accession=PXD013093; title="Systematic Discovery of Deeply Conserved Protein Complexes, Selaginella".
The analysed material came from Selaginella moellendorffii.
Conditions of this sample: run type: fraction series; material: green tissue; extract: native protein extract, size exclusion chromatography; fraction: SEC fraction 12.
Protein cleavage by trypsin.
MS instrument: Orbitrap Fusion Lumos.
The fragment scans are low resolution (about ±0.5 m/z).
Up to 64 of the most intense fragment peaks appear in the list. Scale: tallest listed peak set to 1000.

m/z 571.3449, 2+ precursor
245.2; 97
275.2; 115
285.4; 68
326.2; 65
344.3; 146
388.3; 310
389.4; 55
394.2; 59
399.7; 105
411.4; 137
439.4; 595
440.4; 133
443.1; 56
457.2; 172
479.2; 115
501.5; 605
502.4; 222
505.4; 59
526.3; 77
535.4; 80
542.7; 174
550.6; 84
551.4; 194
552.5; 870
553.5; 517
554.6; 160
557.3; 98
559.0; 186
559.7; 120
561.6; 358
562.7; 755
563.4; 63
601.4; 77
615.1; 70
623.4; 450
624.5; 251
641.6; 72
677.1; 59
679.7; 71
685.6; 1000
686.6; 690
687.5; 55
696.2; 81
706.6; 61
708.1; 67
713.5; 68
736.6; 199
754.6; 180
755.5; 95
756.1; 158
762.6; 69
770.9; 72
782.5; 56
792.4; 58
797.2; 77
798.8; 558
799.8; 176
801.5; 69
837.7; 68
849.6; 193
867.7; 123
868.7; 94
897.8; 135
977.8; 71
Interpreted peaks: y(3) +GAK (275.2), y(4) +I (388.3), y(5) +L (501.5), y(7) +LA (685.6), y(8) +I (798.8), y(9) +V (897.8), b(2) +ED (245.2), b(3) +V (344.3), b(4) +I (457.2), b(6) +LA (641.6), b(7) +L (754.6), b(8) +I (867.7), b(3)-18 (326.2), b(4)-18 (439.4), b(5)-18 (552.5), b(6)-18 (623.4), b(7)-18 (736.6), b(8)-18 (849.6), b(10)-18 (977.8), parent-18^2 (562.7), y(4) M+1 (389.4), b(4)-18 M+1 (440.4), y(5) M+1 (502.4), b(7) M+1 (755.5), y(8) M+1 (799.8)
Match: EDVILALIGAK (very high)
Calculated monoisotopic mass: 1140.6754 Da
Backbone bonds with an ion: 6 of 10
Observed mass: 1140.675 Da
Order not shown by the fragments: E1-D2, L5-A6, G9-K11